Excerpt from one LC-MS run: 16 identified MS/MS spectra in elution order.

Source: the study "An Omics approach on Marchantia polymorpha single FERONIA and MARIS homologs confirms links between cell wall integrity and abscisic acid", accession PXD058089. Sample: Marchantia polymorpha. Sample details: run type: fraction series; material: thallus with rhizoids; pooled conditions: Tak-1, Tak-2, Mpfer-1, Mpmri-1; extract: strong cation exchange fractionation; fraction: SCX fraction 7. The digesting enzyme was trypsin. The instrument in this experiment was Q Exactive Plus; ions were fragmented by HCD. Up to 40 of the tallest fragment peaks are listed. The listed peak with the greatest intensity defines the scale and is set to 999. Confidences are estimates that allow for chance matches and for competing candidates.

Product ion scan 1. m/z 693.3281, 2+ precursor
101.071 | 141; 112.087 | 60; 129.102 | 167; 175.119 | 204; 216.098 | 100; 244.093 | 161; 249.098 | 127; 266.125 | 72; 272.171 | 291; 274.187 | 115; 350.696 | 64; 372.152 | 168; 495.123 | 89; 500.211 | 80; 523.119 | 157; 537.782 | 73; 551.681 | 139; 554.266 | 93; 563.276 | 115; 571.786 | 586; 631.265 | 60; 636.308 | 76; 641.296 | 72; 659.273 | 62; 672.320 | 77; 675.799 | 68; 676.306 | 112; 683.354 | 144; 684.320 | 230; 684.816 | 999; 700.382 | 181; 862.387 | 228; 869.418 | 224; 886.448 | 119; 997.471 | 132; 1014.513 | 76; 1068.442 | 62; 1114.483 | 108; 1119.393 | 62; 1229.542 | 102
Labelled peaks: {"precursor-NH3++": 684.82, "y10++": 571.79, "y2": 272.17, "precursor-H2O++": 684.32, "y8-NH3": 869.42, "y1": 175.12, "y6": 700.38, "b3": 372.15, "b2": 244.09, "y6-NH3": 683.35, "Q immonium": 101.07, "y8": 886.45, "y10-NH3++": 563.28, "b10": 1114.48, "a2": 216.10, "b4": 500.21, "y9": 1014.51, "y11++": 636.31, "y6++": 350.70, "R-NH3 immonium": 112.09}
Proposed peptides:
1. NEQQGEGSQRPR [99%]
Bond coverage: 7 of 11 | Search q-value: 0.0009 | Residues the ladder does not order: G5-E6, G7-R10

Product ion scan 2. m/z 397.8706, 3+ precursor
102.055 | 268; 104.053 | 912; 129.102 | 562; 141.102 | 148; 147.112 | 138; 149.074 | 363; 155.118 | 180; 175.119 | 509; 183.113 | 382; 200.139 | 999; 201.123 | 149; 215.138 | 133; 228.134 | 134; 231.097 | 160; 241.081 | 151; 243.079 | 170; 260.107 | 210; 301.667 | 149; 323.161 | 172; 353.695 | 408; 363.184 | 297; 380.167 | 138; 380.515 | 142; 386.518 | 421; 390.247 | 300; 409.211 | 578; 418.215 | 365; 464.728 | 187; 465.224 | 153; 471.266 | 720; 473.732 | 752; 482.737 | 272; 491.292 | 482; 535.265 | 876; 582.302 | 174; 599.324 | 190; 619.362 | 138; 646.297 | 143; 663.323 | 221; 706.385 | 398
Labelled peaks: {"a2": 200.14, "y8-H2O++": 473.73, "y7-H2O++": 409.21, "y1": 175.12, "y4": 491.29, "y6++": 353.70, "y6": 706.39, "y7++": 418.22, "y3": 390.25, "y8++": 482.74, "E immonium": 102.06, "y5-NH3++": 301.67, "b2": 228.13}
Proposed peptides:
1. NLEESQTSKR [99%]
Bond coverage: 6 of 9 | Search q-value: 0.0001 | From protein: Prefoldin subunit 6 (Mp_3g06090, A0AAF6AXX0) | Residues the ladder does not order: N1-L2, S5-Q6, S8-K9

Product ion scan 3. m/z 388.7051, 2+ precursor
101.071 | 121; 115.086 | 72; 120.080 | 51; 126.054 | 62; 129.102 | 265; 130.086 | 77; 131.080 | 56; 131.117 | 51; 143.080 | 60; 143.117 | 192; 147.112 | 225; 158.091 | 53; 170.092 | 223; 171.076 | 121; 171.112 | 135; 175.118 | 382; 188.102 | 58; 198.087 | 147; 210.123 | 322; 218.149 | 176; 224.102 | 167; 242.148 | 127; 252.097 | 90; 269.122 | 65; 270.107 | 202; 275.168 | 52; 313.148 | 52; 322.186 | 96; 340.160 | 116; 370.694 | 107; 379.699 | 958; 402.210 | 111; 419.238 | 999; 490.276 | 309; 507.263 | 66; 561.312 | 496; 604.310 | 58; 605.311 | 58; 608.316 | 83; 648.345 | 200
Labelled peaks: {"y3": 419.24, "precursor-H2O++": 379.70, "y5": 561.31, "y1": 175.12, "y4": 490.28, "b3-NH3": 270.11, "y6": 648.35, "b2-H2O": 198.09, "a1": 101.07, "b4-H2O": 340.16, "y3-NH3": 402.21, "y2": 322.19, "AA-CO internal": 115.09, "b3-H2O": 269.12, "AA internal": 143.08, "a2": 188.10, "y1-NH3": 158.09, "F immonium": 120.08}
Proposed peptides:
1. QSAAPFR [99%]
Bond coverage: 6 of 6 | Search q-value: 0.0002 | Residues the ladder does not order: none

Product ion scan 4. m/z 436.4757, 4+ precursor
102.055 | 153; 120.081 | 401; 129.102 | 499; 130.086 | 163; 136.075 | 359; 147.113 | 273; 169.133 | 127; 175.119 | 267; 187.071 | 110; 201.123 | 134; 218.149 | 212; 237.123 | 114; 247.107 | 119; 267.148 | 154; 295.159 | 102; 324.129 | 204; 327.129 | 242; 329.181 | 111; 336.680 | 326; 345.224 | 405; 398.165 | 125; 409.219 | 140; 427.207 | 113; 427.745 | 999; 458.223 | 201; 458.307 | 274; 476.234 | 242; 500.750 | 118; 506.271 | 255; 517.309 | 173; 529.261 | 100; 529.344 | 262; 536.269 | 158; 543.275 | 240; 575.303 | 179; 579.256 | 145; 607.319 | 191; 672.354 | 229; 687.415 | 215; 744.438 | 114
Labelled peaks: {"y1-H2O": 129.10, "y6++": 336.68, "y1": 147.11, "y4": 476.23, "b5": 543.28, "y6": 672.35, "y2": 218.15, "y4-H2O": 458.22, "y5": 575.30, "y1-NH3": 130.09, "b10++": 536.27, "E immonium": 102.06, "y2-NH3": 201.12, "b9++": 500.75, "y3-H2O": 329.18}
Proposed peptides:
1. KEDGIKEEAAPVEEAK [90%]
Bond coverage: 7 of 15 | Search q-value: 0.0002 | Residues the ladder does not order: K1-I5, K6-A9

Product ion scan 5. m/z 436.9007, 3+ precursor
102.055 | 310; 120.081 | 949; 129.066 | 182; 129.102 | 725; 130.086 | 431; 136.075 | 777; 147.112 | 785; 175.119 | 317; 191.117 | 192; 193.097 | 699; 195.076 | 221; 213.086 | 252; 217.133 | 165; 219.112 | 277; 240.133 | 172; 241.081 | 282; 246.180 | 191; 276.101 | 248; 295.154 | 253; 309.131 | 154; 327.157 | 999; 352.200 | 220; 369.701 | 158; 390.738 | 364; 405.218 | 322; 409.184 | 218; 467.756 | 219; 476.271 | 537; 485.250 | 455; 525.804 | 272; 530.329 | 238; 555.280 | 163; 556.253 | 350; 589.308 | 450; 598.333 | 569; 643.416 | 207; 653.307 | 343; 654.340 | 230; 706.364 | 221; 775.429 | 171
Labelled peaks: {"y1": 147.11, "y1-H2O": 129.10, "y9++": 476.27, "y1-NH3": 130.09, "y7++": 390.74, "a1": 102.06, "b2-H2O": 241.08, "y10++": 525.80, "y5": 530.33, "y9-NH3++": 467.76, "y6": 643.42, "y2": 246.18, "GNH internal": 309.13}
Proposed peptides:
1. EEVGNHIANVVK [99%]
Bond coverage: 7 of 11 | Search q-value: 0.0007 | Residues the ladder does not order: G4-N5, A8-V10

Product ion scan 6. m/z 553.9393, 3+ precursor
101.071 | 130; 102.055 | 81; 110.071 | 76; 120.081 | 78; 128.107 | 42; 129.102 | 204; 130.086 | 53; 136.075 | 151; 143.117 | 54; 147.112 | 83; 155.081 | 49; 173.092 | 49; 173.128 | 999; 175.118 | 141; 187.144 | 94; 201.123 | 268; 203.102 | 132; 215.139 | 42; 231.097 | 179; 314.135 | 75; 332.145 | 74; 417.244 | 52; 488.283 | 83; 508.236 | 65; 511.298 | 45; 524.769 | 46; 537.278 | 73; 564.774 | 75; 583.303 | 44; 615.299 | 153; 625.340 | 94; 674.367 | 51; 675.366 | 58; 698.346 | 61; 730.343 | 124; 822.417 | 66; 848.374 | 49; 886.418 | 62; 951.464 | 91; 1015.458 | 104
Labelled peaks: {"a2": 173.13, "b2": 201.12, "TE internal": 231.10, "y10++": 615.30, "y1": 175.12, "TE-CO internal": 203.10, "y12++": 730.34, "y8": 1015.46, "y5": 625.34, "TI-CO internal": 187.14, "y8-CH4SO": 951.46, "y4": 488.28, "E immonium": 102.06, "H immonium": 110.07, "TET-H2O internal": 314.14, "y9++": 564.77, "TET internal": 332.15, "y7-CH4SO": 822.42, "y8++": 508.24, "y7": 886.42, "y12-CH4SO++": 698.35, "y3": 417.24, "y10-CH4SO++": 583.30, "TI internal": 215.14}
Proposed peptides:
1. TVTETIENM(ox)HALER [99%]
Bond coverage: 9 of 13 | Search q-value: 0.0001 | From protein: Glutamyl-tRNA reductase (AXG93_2145s1320, A0A176VZK7) | Residues the ladder does not order: T1-V2, T3-E4, N8-M9, L12-E13

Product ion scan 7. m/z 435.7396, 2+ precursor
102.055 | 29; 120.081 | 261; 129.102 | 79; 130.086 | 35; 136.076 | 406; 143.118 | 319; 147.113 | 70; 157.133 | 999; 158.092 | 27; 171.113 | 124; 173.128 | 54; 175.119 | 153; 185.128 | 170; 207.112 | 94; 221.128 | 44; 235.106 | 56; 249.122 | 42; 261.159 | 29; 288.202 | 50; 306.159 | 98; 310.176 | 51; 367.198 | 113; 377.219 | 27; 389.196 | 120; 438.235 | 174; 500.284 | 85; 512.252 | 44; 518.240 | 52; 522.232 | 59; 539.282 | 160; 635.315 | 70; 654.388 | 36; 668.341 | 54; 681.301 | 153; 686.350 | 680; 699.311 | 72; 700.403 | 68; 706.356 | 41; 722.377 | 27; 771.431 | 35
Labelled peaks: {"a2": 157.13, "y6": 686.35, "Y immonium": 136.08, "F immonium": 120.08, "y4": 438.24, "b2": 185.13, "y5": 539.28, "y3": 367.20, "y1-H2O": 129.10, "y1": 147.11, "y6-H2O": 668.34, "y2": 310.18, "FT-CO internal": 221.13, "FT internal": 249.12, "b7-H2O": 706.36, "y1-NH3": 130.09, "IF internal": 261.16}
Proposed peptides:
1. AIFTAGYK [99%]
Bond coverage: 6 of 7 | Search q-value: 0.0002 | Residues the ladder does not order: A1-I2

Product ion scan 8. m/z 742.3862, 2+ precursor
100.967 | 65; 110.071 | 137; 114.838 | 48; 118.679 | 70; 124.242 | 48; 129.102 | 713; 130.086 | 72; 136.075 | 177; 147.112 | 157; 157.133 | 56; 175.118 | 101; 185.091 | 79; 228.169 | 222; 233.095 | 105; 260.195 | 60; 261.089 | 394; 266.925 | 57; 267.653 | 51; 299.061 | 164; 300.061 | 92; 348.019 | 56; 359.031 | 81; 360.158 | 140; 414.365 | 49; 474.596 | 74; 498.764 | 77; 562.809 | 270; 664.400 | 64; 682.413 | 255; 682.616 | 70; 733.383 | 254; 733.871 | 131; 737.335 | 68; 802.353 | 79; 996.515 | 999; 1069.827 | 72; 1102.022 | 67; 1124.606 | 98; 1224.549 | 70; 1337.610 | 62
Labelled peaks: {"y9": 996.52, "y1-H2O": 129.10, "b2": 261.09, "y10++": 562.81, "y6": 682.41, "precursor-H2O++": 733.38, "VK internal": 228.17, "y1": 147.11, "b3": 360.16, "precursor-NH3++": 733.87, "a2": 233.10, "y10": 1124.61, "b7": 802.35, "y9++": 498.76, "y1-NH3": 130.09, "y6-H2O": 664.40, "y2": 260.20}
Proposed peptides:
1. EMVKPGC(cam)PPEVLK [99%]
Bond coverage: 6 of 12 | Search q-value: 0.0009 | From protein: Probable ATP-dependent 6-phosphofructokinase (AXG93_2528s1340, A0A176WNN5) | Residues the ladder does not order: E1-M2, P5-C7, P8-V11

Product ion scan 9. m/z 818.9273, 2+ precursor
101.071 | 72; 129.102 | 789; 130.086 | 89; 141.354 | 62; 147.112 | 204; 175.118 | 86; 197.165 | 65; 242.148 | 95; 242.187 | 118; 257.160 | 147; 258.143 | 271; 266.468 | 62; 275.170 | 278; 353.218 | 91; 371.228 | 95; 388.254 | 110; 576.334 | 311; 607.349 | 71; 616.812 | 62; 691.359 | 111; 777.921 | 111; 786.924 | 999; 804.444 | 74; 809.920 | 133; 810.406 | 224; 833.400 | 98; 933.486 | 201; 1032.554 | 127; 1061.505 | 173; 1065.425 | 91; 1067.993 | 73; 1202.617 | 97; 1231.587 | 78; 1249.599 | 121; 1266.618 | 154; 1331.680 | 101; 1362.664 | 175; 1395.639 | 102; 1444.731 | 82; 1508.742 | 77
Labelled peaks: {"precursor-CH4SO++": 786.92, "y1-H2O": 129.10, "y5": 576.33, "y2": 275.17, "y2-NH3": 258.14, "precursor-NH3++": 810.41, "y1": 147.11, "y8": 933.49, "b12": 1362.66, "b9": 1061.51, "y11": 1266.62, "y2-H2O": 257.16, "precursor-H2O++": 809.92, "y9": 1032.55, "b11": 1249.60, "b2": 242.19, "y6": 691.36, "y3": 388.25, "b7": 833.40, "y11-CH4SO": 1202.62, "LQ internal": 242.15, "b3": 371.23, "b3-H2O": 353.22, "y1-NH3": 130.09, "b11-H2O": 1231.59, "y13": 1508.74, "y7": 804.44, "Q immonium": 101.07}
Proposed peptides:
1. KLESM(ox)VELDSTLQK [99%]
Bond coverage: 11 of 13 | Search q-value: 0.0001 | Residues the ladder does not order: S4-M5, S10-T11

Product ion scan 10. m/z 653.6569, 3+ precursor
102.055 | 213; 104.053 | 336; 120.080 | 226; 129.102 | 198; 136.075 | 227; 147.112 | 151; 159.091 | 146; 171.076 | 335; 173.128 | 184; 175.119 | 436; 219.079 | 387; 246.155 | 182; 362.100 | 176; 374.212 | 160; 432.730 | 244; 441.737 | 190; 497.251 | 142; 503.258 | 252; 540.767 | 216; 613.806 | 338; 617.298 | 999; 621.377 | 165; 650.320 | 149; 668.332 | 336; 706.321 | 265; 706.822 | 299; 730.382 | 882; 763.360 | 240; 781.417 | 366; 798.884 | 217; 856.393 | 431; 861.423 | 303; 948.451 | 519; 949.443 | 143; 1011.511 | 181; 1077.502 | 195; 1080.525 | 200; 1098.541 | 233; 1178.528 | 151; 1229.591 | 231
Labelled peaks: {"y5": 617.30, "y6": 730.38, "y8": 948.45, "y1": 175.12, "SM internal": 219.08, "b7": 781.42, "M immonium": 104.05, "b6": 668.33, "y7": 861.42, "y4": 503.26, "b8-H2O++": 432.73, "b10": 1098.54, "b11": 1229.59, "b10-H2O++": 540.77, "E immonium": 102.06, "b10-H2O": 1080.53, "y9": 1077.50, "b8++": 441.74, "y2": 246.16, "b9": 1011.51, "y3": 374.21, "y10": 1178.53, "b6-H2O": 650.32, "b9-H2O++": 497.25}
Proposed peptides:
1. DRPPTTLTESMLNEQAR [99%]
Bond coverage: 11 of 16 | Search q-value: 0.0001 | Residues the ladder does not order: D1-T6

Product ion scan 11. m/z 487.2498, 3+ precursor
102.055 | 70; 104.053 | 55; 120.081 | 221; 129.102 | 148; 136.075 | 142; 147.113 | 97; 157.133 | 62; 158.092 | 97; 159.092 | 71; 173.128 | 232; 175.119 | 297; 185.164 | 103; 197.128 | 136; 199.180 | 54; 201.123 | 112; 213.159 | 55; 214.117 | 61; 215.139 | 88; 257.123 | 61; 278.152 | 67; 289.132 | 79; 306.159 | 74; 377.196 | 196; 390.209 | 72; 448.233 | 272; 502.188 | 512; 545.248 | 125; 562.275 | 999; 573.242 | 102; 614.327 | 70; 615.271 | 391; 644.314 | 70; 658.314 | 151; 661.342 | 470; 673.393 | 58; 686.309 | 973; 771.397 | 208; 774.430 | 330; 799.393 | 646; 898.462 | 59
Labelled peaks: {"y5": 562.28, "b6": 686.31, "b7": 799.39, "b4": 502.19, "y6": 661.34, "b5": 615.27, "y7": 774.43, "y1": 175.12, "y4": 448.23, "a7": 771.40, "y3": 377.20, "a6": 658.31, "y5-NH3": 545.25, "LV-CO internal": 185.16, "y1-NH3": 158.09, "y2-NH3": 289.13, "y2": 306.16, "y6-NH3": 644.31, "NAA internal": 257.12, "VN internal": 214.12, "b8": 898.46, "LV internal": 213.16, "M immonium": 104.05}
Proposed peptides:
1. RDDDIALVNAAMR [99%]
Bond coverage: 9 of 12 | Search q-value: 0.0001 | From protein: xanthine dehydrogenase (AXG93_1040s1020, A0A176VEQ9) | Residues the ladder does not order: R1-D4

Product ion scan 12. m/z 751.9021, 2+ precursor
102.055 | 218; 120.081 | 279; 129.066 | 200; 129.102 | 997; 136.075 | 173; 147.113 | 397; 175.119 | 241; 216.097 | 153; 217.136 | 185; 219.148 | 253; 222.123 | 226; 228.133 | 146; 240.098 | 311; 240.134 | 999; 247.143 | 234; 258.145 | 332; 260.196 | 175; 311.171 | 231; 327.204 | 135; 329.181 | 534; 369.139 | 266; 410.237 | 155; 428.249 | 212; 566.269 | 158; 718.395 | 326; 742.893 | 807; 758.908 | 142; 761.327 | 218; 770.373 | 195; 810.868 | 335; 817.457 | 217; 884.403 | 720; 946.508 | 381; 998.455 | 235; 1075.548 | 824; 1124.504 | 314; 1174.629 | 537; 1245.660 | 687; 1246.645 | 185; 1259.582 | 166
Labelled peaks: {"b2-H2O": 240.13, "y1-H2O": 129.10, "y9": 1075.55, "precursor-H2O++": 742.89, "y11": 1245.66, "y10": 1174.63, "b3": 329.18, "y1": 147.11, "y8": 946.51, "b2": 258.15, "y6": 718.40, "b3-H2O": 311.17, "a1": 102.06, "y7": 817.46, "b4": 428.25, "y2": 260.20, "b4-H2O": 410.24}
Proposed peptides:
1. EKAVEEVSEELLK [99%]
Bond coverage: 8 of 12 | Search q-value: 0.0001 | Residues the ladder does not order: E1-K2, S8-L11

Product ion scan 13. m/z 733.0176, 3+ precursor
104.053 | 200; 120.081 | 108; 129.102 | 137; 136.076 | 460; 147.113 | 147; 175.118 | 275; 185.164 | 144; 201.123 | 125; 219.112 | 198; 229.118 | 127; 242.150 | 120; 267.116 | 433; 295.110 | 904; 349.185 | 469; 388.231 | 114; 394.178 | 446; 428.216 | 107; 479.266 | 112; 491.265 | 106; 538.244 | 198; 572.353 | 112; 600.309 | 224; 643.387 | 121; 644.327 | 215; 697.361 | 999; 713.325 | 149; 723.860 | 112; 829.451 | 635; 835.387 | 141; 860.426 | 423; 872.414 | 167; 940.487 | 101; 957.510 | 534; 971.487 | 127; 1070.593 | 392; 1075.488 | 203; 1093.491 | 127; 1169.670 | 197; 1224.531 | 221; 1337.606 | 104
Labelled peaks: {"y6": 697.36, "y6++": 349.19, "Y immonium": 136.08, "y7": 860.43, "y1": 175.12, "y5": 600.31, "b13": 1224.53, "b12-H2O": 1075.49, "M immonium": 104.05, "b12-H2O++": 538.24, "b12": 1093.49, "y3": 388.23, "b14": 1337.61}
Proposed peptides:
1. DSGGHPLTSGPSMIYPPDNVR [90%]
Bond coverage: 7 of 20 | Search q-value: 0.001 | Residues the ladder does not order: D1-S12, P17-D18, N19-V20

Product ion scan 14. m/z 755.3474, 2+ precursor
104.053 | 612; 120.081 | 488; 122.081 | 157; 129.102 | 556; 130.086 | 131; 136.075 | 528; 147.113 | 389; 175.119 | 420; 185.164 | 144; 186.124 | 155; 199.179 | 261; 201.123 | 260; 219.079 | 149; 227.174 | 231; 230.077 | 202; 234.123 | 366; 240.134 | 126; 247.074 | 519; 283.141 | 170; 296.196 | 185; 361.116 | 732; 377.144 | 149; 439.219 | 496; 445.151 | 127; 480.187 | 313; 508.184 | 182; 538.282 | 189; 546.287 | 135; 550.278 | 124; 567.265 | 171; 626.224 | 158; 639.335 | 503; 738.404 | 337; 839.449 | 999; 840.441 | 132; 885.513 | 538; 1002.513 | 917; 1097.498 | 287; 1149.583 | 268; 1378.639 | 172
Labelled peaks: {"y7": 839.45, "y8": 1002.51, "b3": 361.12, "M immonium": 104.05, "y1-H2O": 129.10, "Y immonium": 136.08, "b2": 247.07, "y5": 639.34, "y3": 439.22, "F immonium": 120.08, "y1": 147.11, "y6": 738.40, "a4": 480.19, "y9": 1149.58, "TV internal": 201.12, "DN internal": 230.08, "y4": 538.28, "b4": 508.18, "y11": 1378.64, "a2": 219.08, "DNF internal": 377.14, "y1-NH3": 130.09}
Proposed peptides:
1. MDNFYTVTVYEK [99%]
Bond coverage: 10 of 11 | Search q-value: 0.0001 | From protein: Puromycin-sensitive aminopeptidase (MARPO_0042s0035, A0A2R6X1M0) | Residues the ladder does not order: Y10-E11

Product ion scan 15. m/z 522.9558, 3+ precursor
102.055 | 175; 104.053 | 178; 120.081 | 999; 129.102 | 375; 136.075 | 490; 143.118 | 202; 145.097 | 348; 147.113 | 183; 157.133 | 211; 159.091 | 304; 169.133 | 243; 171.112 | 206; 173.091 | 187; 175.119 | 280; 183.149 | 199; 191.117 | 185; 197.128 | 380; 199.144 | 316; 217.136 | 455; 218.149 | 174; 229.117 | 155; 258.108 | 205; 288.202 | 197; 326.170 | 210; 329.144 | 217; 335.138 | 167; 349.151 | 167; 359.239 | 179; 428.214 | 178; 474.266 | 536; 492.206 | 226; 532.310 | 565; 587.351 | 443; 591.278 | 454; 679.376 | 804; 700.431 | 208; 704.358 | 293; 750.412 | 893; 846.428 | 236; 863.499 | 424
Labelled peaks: {"F immonium": 120.08, "y7": 750.41, "y6": 679.38, "y5": 532.31, "Y immonium": 136.08, "b5": 591.28, "y8": 863.50, "y1-H2O": 129.10, "b6": 704.36, "AEQY internal": 492.21, "AEQ internal": 329.14, "b2": 171.11, "EQ internal": 258.11, "a2": 143.12, "y1": 147.11, "b4": 428.21, "E immonium": 102.06, "y2": 218.15, "FSN internal": 349.15}
Proposed peptides:
1. VAEQYLLAFSNIAK [99%]
Bond coverage: 9 of 13 | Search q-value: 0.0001 | Residues the ladder does not order: V1-A2, E3-Q4, S10-I12

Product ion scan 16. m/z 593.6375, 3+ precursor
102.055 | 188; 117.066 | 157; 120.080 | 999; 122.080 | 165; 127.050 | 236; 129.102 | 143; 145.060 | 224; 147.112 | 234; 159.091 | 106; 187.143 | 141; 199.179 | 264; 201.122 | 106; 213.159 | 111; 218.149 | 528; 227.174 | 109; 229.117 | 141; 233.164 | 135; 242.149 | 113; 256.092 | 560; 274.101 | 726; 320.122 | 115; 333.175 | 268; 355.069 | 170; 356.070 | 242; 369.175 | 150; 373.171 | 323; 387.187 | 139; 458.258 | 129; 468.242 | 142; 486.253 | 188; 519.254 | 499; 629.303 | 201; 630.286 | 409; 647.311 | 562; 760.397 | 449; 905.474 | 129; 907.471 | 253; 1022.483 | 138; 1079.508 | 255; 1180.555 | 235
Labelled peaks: {"F immonium": 120.08, "b3": 274.10, "y5": 647.31, "b3-H2O": 256.09, "y2": 218.15, "y4": 519.25, "y6": 760.40, "y5-NH3": 630.29, "b4": 373.17, "y3": 333.18, "LL-CO internal": 199.18, "y9": 1079.51, "y7": 907.47, "b2-H2O": 127.05, "y10": 1180.56, "y1": 147.11, "b2": 145.06, "y5-H2O": 629.30, "E immonium": 102.06, "b5": 486.25, "a2": 117.07, "y1-H2O": 129.10, "b5-H2O": 468.24, "EV internal": 229.12, "LTGD internal": 387.19, "y8": 1022.48, "a5": 458.26, "GDF internal": 320.12, "LQ internal": 242.15, "VL internal": 213.16, "LL internal": 227.17, "y2-NH3": 201.12, "W immonium": 159.09}
Proposed peptides:
1. GSEVLLTGDFLQWDAK [99%]
Bond coverage: 14 of 15 | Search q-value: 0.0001 | From protein: AMP-activated protein kinase glycogen-binding domain-containing protein (Mp_1g06650, A0AAF6AM98) | Residues the ladder does not order: G1-S2